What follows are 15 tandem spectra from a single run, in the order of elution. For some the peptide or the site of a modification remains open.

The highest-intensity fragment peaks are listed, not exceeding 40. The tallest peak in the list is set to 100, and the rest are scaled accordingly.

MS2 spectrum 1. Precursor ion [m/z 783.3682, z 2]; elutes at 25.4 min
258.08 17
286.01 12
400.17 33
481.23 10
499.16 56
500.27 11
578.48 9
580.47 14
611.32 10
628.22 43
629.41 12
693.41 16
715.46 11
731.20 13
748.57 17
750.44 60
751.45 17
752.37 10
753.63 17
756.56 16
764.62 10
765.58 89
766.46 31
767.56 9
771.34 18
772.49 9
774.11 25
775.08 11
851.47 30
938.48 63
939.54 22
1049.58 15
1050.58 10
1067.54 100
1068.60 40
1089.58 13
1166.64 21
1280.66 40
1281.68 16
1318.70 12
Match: (+57.02)-DLNVESTGDTSAATK [0.60]; or D(+57.02)LNVESTGDTSAATK [0.10]; or another sequence or form [0.30]
Same sequence; the site is what is uncertain.
Peak labels (first sequence):
258.08	a2
400.17	b3
481.23	b4-H2O
499.16	b4
500.27	b4 iso1
578.48	y6
611.32	b5-NH3
628.22	b5
629.41	b5 iso1
693.41	y7
715.46	b6
750.44	y8
751.45	y8 iso1
851.47	y9
938.48	y10
939.54	y10 iso1
1049.58	y11-H2O
1050.58	y11-H2O iso1
1067.54	y11
1068.60	y11 iso1
1089.58	b10
1166.64	y12
1280.66	y13
1281.68	y13 iso1
1318.70	b13

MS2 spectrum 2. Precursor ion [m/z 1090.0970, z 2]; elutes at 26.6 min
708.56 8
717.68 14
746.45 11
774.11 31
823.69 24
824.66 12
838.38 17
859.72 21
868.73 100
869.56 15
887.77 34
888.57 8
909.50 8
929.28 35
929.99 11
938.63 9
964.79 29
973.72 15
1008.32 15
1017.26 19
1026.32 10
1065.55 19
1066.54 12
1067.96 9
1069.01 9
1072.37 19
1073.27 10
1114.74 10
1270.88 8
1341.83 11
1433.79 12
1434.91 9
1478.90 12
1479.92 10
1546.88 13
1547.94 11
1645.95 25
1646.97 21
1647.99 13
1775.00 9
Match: (+57.02)-VTADSGIHARPATVLVQTASK [0.60]; or VTAD(+57.02)SGIHARPATVLVQTASK [0.10]; or another sequence or form [0.30]
Same sequence; the site is what is uncertain.
Peak labels (first sequence):
708.56	b14-H2O^2
746.45	y7
774.11	b15^2
823.69	b16^2
838.38	b8
868.73	y17^2
887.77	b17^2
909.50	b9
973.72	b19^2
1017.26	b20^2
1065.55	b10
1066.54	b10 iso1
1114.74	y11
1270.88	y12
1341.83	y13
1433.79	b14
1434.91	b14 iso1
1478.90	y14
1479.92	y14 iso1
1546.88	b15
1547.94	b15 iso1
1645.95	b16
1646.97	b16 iso1

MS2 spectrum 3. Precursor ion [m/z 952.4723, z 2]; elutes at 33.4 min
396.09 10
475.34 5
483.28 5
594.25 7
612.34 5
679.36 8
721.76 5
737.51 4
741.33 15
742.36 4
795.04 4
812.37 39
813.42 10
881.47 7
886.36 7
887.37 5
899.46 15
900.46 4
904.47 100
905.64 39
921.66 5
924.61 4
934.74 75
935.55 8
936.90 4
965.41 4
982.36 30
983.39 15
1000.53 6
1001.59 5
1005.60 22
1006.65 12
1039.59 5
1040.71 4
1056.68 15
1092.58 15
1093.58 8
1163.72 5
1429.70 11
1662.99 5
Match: (+26.02)-AAQVSEEASTPQGFNTLK [0.90]
Mass error: -1.2 ppm
Peak labels:
396.09	b4
475.34	y4
483.28	b5
594.25	b6-H2O
612.34	b6
679.36	y6
741.33	b7
742.36	b7 iso1
812.37	b8
813.42	b8 iso1
881.47	b9-H2O
899.46	b9
900.46	b9 iso1
904.47	y8
905.64	y8 iso1
982.36	b10-H2O
983.39	b10-H2O iso1
1000.53	b10
1001.59	b10 iso1
1005.60	y9
1006.65	y9 iso1
1092.58	y10
1093.58	y10 iso1
1163.72	y11
1429.70	b14

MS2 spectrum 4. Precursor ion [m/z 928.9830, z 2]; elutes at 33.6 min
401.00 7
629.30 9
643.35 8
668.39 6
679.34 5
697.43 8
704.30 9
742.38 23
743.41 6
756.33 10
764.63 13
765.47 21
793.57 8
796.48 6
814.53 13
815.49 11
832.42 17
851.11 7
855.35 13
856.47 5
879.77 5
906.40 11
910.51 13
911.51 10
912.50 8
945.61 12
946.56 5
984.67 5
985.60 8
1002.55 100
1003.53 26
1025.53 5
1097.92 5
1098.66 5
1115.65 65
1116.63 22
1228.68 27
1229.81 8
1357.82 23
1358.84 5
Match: VGDEVEIIGLQE(+57.02)ENKK [0.35]; or VGDEVEIIGLQEE(+57.02)NKK [0.35]; or VGDEVEIIGLQEENK(+57.02)K [0.05]; or another sequence or form [0.25]
Same sequence; the site is what is uncertain.
Peak labels (first sequence):
629.30	b6
679.34	y11^2
704.30	y5
742.38	b7
743.41	b7 iso1
793.57	y13^2
832.42	y6
851.11	y14^2
855.35	b8
856.47	b8 iso1
912.50	b9
945.61	y7
946.56	y7 iso1
984.67	y8-H2O
985.60	y8-NH3
1002.55	y8
1003.53	y8 iso1
1025.53	b10
1098.66	y9-NH3
1115.65	y9
1116.63	y9 iso1
1228.68	y10
1229.81	y10 iso1
1357.82	y11
1358.84	y11 iso1

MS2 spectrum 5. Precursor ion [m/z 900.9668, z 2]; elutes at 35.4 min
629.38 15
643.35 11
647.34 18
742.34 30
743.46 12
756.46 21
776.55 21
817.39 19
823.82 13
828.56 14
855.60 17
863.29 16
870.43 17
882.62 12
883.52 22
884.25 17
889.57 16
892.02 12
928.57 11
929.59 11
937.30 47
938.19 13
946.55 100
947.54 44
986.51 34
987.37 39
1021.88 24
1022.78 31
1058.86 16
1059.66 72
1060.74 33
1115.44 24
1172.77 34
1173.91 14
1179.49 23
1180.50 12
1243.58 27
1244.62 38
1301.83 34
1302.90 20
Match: VGDEVEIIGLQ(+0.98)EENKK [0.75]; or VGDEVEIIGLQEEN(+0.98)KK [0.10]; or another sequence or form [0.15]
Same sequence; the site is what is uncertain.
Peak labels (first sequence):
629.38	b6
647.34	y5
742.34	b7
743.46	b7 iso1
776.55	y6
855.60	b8
889.57	y7
892.02	parent-H2O^2
928.57	y8-H2O
946.55	y8
947.54	y8 iso1
1059.66	y9
1060.74	y9 iso1
1172.77	y10
1173.91	y10 iso1
1301.83	y11
1302.90	y11 iso1

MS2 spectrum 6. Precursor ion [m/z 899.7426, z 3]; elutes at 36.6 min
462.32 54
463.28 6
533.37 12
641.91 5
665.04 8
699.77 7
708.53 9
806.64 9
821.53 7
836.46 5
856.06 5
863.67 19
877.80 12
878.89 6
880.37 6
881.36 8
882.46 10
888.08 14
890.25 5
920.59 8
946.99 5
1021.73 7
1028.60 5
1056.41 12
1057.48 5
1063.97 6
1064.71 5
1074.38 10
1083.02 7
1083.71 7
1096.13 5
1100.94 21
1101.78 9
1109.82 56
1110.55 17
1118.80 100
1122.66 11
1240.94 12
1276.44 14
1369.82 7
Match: (+57.02)-YDAANHDVISNASC(+57.02)TTNC(+57.02)LAPFAK [0.50]; or YD(+57.02)AANHDVISNASC(+57.02)TTNC(+57.02)LAPFAK [0.15]; or another sequence or form [0.35]
Same sequence; the site is what is uncertain.
Peak labels (first sequence):
462.32	y4
463.28	y4 iso1
533.37	y5
641.91	y11^2
665.04	b12^2
708.53	b13^2
806.64	y7
821.53	y15^2
877.80	y16^2
920.59	y8
1021.73	y9
1028.60	a9
1056.41	b9
1057.48	b9 iso1
1083.02	b19^2
1110.55	y20^2
1118.80	b20^2
1122.66	y10
1240.94	b22^2
1276.44	b23^2
1369.82	y12

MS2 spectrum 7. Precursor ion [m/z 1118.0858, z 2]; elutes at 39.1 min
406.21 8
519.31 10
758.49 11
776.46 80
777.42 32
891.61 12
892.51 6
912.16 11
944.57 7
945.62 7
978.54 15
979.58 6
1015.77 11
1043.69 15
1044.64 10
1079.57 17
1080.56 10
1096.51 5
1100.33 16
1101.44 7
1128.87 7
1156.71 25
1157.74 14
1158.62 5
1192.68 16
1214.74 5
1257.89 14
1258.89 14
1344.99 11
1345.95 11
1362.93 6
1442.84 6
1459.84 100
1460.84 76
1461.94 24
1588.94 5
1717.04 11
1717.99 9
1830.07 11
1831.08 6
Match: AVIERFNNVLTSN(+0.98)GAEITGTK [0.98]
Mass error: +1.2 ppm
Peak labels:
406.21	y4
519.31	y5
758.49	y8-H2O
776.46	y8
777.42	y8 iso1
891.61	y9
892.51	y9 iso1
912.16	y17^2
944.57	b8
978.54	y10
979.58	y10 iso1
1015.77	a9
1043.69	b9
1044.64	b9 iso1
1079.57	y11
1080.56	y11 iso1
1128.87	a10
1156.71	b10
1157.74	b10 iso1
1192.68	y12
1257.89	b11
1344.99	b12
1345.95	b12 iso1
1442.84	b13-NH3
1459.84	b13
1460.84	b13 iso1
1717.04	b16
1717.99	b16 iso1
1830.07	b17
1831.08	b17 iso1

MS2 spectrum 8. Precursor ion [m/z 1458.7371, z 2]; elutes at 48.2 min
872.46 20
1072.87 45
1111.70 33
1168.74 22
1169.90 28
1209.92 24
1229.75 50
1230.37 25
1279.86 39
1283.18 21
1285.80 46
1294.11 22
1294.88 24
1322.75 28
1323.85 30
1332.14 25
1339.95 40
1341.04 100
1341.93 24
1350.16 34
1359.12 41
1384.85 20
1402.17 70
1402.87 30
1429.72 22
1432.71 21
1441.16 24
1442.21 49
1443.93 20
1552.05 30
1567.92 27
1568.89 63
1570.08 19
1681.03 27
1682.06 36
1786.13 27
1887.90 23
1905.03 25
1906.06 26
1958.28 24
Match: SLEEGQEVSFEIVEGN(+0.98)RGPQASNVVKL [0.80]; or SLEEGQEVSFEIVEGNRGPQ(+0.98)ASNVVKL [0.05]; or SLEEGQEVSFEIVEGNRGPQASN(+0.98)VVKL [0.05]
Same sequence; the site is what is uncertain.
Peak labels (first sequence):
872.46	b8
1072.87	y20^2
1168.74	y11
1229.75	y23^2
1279.86	b24^2
1322.75	y13-H2O
1341.04	y13
1341.93	y13 iso1
1359.12	y25^2
1429.72	b13-H2O
1552.05	y15-NH3
1568.89	y15
1570.08	y15 iso1
1682.06	y16
1887.90	b17-NH3
1905.03	b17
1906.06	b17 iso1
1958.28	y18

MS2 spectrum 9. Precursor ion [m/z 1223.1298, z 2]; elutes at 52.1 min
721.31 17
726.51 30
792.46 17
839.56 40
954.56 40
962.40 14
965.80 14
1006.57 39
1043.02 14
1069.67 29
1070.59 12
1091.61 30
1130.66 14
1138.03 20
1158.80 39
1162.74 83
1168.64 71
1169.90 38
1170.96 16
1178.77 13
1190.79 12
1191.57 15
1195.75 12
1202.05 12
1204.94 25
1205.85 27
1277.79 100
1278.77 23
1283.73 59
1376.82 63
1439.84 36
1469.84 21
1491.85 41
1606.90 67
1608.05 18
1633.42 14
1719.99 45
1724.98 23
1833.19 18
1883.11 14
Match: HIYAQIIDDVN(+0.98)GVTLASASTLDK [0.99]
Mass error: +0.6 ppm
Peak labels:
721.31	y7
726.51	b6
792.46	y8
839.56	b7
954.56	b8
1006.57	y10
1069.67	b9
1070.59	b9 iso1
1162.74	y12
1168.64	b10
1277.79	y13
1278.77	y13 iso1
1283.73	b11
1376.82	y14
1439.84	b13
1491.85	y15
1606.90	y16
1608.05	y16 iso1
1719.99	y17
1724.98	b16
1833.19	y18
1883.11	b18

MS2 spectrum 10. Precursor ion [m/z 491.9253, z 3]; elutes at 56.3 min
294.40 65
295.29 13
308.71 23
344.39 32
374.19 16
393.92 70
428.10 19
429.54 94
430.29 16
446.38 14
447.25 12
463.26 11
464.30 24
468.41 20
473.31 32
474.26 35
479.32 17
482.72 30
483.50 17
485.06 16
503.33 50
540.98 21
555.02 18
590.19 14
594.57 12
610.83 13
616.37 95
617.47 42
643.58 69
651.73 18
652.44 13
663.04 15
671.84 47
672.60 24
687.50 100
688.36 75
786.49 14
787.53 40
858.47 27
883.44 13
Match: GMEQ(+0.98)AVAVAIENLK [0.85]; or another sequence or form [0.15]
Mass error: -0.3 ppm
Peak labels:
308.71	y5^2
344.39	y6^2 or b7^2
374.19	y3
393.92	y7^2
429.54	y8^2
503.33	y4
616.37	y5
617.47	y5 iso1
643.58	y12^2
687.50	y6
786.49	y7
787.53	b8
858.47	b9

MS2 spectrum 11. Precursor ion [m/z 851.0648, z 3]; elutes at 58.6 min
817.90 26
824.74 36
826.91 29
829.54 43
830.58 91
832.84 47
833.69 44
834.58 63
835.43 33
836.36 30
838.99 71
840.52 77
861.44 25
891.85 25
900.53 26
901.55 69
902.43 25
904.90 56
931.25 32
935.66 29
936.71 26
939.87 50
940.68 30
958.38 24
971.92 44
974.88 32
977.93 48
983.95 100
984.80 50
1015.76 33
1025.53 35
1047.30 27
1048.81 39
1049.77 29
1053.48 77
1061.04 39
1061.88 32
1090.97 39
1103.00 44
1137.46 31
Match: GAEITISASGADEN(+0.98)DALNALEETMK [0.45]; or GAEITISASGADENDALN(+0.98)ALEETMK [0.40]; or another sequence or form [0.15]
Same sequence; the site is what is uncertain.
Peak labels (first sequence):
832.84	y15^2
861.44	y16^2
901.55	b19^2
904.90	y17^2
935.66	y8
958.38	b11 or b20^2
983.95	y19^2
1090.97	y21^2
1137.46	b23^2

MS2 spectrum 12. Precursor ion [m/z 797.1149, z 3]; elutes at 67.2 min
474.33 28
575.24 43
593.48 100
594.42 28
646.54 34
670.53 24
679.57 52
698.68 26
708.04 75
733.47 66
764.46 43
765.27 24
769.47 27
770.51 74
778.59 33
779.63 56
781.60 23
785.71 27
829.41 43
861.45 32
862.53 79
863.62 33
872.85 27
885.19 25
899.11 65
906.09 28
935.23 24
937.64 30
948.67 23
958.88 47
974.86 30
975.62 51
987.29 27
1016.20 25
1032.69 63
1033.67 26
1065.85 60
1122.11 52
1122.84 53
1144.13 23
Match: (+26.02)-RIALLPGDGIGPEVLESATDVLK [0.55]; or another sequence or form [0.45]
Peak labels:
474.33	y4
593.48	b5
594.42	b5 iso1
646.54	y6
670.53	y13-H2O^2
679.57	y13^2
708.04	b14^2
733.47	y7
764.46	y15^2 or b15^2
829.41	b16^2
862.53	y8 or b8
872.85	b17^2
899.11	y18^2
958.88	b19^2
975.62	y9
1016.20	b20^2
1032.69	b10
1033.67	b10 iso1
1065.85	b21^2
1122.11	b22^2

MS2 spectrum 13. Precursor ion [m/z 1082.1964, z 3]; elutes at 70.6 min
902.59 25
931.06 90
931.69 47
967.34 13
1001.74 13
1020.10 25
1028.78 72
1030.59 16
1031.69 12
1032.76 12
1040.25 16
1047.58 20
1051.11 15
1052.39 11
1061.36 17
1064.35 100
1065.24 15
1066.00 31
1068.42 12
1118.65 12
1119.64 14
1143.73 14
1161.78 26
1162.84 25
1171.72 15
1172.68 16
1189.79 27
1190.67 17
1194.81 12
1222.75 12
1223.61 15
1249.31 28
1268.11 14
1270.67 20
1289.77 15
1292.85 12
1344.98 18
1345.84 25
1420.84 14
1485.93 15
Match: GLNTAVGDEGGFAPNLGSN(+0.98)EEALQTIVEAIEK [0.25]; or GLNTAVGDEGGFAPN(+0.98)LGSNEEALQTIVEAIEK [0.25]; or GLNTAVGDEGGFAPNLGSNEEALQ(+0.98)TIVEAIEK [0.05]; or another sequence or form [0.45]
Same sequence; the site is what is uncertain.
Peak labels (first sequence):
902.59	y8
1028.78	y19^2
1030.59	y9
1031.69	y9 iso1
1064.35	y20^2
1118.65	b12
1143.73	y10
1189.79	b13
1190.67	b13 iso1
1194.81	y23^2
1222.75	b25^2

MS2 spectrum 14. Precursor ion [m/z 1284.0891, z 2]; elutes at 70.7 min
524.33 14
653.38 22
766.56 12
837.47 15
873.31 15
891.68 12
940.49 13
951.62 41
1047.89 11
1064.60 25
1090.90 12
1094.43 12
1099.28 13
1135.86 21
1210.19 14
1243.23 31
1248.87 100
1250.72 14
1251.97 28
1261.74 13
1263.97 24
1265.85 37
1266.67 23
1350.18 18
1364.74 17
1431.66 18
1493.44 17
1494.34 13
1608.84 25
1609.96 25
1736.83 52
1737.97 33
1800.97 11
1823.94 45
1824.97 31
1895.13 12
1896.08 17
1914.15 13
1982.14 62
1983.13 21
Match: GAEITISASGADENDALNALEETM(+15.99)K as its M+1 isotope [0.90]
Peak labels:
524.33	y4
653.38	y5
766.56	y6
837.47	y7
940.49	b11-H2O
951.62	y8
1064.60	y9
1250.72	y11
1364.74	y12
1431.66	b15
1608.84	y14
1609.96	y14 iso1
1736.83	y16
1737.97	y16 iso1
1800.97	b19
1823.94	y17
1824.97	y17 iso1
1896.08	b20-H2O
1914.15	b20
1982.14	y19
1983.13	y19 iso1

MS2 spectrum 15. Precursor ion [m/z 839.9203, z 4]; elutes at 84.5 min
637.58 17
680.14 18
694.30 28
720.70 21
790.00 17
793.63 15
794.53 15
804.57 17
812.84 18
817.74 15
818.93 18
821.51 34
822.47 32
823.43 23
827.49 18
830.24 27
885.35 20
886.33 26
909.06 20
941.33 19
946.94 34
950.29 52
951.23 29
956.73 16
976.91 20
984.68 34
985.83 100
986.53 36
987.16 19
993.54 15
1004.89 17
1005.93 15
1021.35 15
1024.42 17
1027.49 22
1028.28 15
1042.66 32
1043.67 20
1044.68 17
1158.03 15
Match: YNQLLRIEDQLAETAQYHGIN(+0.98)SFYNLNK [0.25]; or YNQLLRIEDQLAETAQ(+0.98)YHGINSFYNLNK [0.15]; or YNQLLRIEDQLAETAQYHGINSFYNLN(+0.98)K [0.10]; or YNQLLRIEDQLAETAQYHGINSFYN(+0.98)LNK [0.10]; or another sequence or form [0.40]
Same sequence; the site is what is uncertain.
Peak labels (first sequence):
637.58	b10^2
885.35	y7
946.94	y24^3
950.29	y16^2
984.68	y25^3
985.83	y17^2
1042.66	y18^2

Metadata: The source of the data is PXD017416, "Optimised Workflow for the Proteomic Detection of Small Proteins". Species of origin: Bacillus subtilis subsp. subtilis str. 168. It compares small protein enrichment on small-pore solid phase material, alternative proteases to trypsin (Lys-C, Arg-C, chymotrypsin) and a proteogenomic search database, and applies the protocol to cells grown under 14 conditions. The sample: strain: 168 trp+; material: cells (intracellular proteins); extract: Lys-C digest; method: LTQ Orbitrap Elite, CID. The peptides result from digestion with trypsin. Fragmentation was carried out by CID. Fragment tolerance: 0.5 m/z.